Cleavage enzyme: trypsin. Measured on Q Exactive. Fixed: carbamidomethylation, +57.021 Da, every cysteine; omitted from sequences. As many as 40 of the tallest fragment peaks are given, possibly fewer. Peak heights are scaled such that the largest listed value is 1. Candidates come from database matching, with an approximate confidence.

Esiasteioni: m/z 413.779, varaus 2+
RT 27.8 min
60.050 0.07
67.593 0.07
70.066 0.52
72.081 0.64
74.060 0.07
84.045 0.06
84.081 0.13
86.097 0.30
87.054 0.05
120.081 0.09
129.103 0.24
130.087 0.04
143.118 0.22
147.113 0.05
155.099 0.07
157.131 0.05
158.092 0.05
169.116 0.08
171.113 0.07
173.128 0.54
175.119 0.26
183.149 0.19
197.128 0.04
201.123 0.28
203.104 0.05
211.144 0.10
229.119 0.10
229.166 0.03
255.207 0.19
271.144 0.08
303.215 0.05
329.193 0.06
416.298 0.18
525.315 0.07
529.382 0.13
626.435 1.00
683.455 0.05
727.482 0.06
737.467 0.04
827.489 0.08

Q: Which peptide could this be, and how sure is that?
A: VTPLIKR [90%]; alternatively SLPLLKR [10%]

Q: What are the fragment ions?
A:
P immonium 70.066
V immonium 72.081
T immonium 74.060
K-NH3 immonium 84.081
L/I immonium 86.097
y1-NH3 158.092
a2 173.128
y1 175.119
int PL-CO 183.149
b2 201.123
int PL 211.144
y2 303.215
y3 416.298
y4 529.382
y5 626.435
y6 727.482